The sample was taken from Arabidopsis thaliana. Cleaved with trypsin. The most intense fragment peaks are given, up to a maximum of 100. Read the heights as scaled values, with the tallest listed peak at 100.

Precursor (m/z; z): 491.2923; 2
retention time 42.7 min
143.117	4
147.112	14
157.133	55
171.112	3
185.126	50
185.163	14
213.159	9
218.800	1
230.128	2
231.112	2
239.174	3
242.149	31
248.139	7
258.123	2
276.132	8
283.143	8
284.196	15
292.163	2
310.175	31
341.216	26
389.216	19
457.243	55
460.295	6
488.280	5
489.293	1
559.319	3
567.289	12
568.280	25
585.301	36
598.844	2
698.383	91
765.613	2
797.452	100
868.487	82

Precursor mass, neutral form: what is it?
980.570 Da, obtained as 2 × (m/z − 1.00728).

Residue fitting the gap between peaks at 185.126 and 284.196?
Difference 99.070, in line with valine (V) (residue mass 99.068).

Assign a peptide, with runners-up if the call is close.
LAVLQFYK
Confidence in the match: 99%

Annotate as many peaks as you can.
mz,ion
143.117,internal-AV-CO
147.112,y1
157.133,a2
171.112,internal-AV
185.126,b2
185.163,internal-VL-CO
213.159,internal-VL
242.149,internal-LQ
248.139,internal-QF-CO
276.132,internal-QF
284.196,b3
292.163,y2-H2O
310.175,y2
341.216,internal-VLQ
389.216,internal-LQF
457.243,y3
567.289,y4-H2O
585.301,y4
698.383,y5
797.452,y6
868.487,y7

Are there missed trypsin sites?
It has none.